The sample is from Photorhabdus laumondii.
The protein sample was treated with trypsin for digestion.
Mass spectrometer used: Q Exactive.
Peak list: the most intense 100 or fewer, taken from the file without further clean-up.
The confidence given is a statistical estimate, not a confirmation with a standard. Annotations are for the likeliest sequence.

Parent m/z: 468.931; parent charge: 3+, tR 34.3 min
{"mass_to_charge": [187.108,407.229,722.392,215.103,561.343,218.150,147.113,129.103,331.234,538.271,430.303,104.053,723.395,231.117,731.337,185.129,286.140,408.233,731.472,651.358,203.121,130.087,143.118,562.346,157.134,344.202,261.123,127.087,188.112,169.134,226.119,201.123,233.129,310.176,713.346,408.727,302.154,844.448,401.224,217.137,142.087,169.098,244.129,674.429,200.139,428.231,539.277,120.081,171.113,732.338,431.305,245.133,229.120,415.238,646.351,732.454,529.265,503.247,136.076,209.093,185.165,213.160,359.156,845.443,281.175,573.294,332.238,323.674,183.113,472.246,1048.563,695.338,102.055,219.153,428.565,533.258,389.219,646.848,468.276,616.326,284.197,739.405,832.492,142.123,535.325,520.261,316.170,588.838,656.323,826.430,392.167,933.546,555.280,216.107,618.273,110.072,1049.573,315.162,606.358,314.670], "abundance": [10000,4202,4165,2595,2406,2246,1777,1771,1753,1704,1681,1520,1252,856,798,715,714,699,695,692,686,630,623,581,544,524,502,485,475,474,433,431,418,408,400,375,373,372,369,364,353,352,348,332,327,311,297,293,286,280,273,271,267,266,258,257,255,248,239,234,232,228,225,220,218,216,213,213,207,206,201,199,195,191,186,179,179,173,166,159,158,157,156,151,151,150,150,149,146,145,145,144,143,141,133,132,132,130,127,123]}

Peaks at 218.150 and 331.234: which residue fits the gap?
Gap: 113.084 | Match: leucine or isoleucine (L/I) | Residue mass: 113.084

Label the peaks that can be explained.
147.113 → y1+
218.150 → y2+
331.234 → y3+
430.303 → y4+
561.343 → y5+
281.175 → y5++
674.429 → y6+
832.492 → y8+
933.546 → y9+
1048.563 → y10+
588.838 → y11++
646.351 → y12++
229.120 → b2+
472.246 → b4+
573.294 → b5+
844.448 → b8+
129.103 → y1-H2O+
130.087 → y1-NH3+
200.139 → y2-H2O+
555.280 → b5-H2O+
656.323 → b6-H2O+
713.346 → b7-H2O+
826.430 → b8-H2O+
529.265 → b10-NH3++
201.123 → a2+
284.197 → VIA internal
302.154 → GLM internal
344.202 → LMV internal
359.156 → DKD internal
401.224 → GLMV internal
415.238 → MVIA internal
104.053 → immonium M
219.153 → y2+ isotope
332.238 → y3+ isotope
431.305 → y4+ isotope
562.346 → y5+ isotope
646.848 → y12++ isotope
845.443 → b8+ isotope
1049.573 → y10+ isotope

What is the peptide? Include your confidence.
LDKDTTGLMVIAK
Estimated confidence: confident
Alternative assignments: nothing close
Probably co-isolated: DVAIMPYK, 2+, precursor 468.75. Ions: b2+ 215.103, b3+ 286.140, y2+ 310.176, y3+ 407.229, y4+ 538.271, y5+ 651.358, y6+ 722.392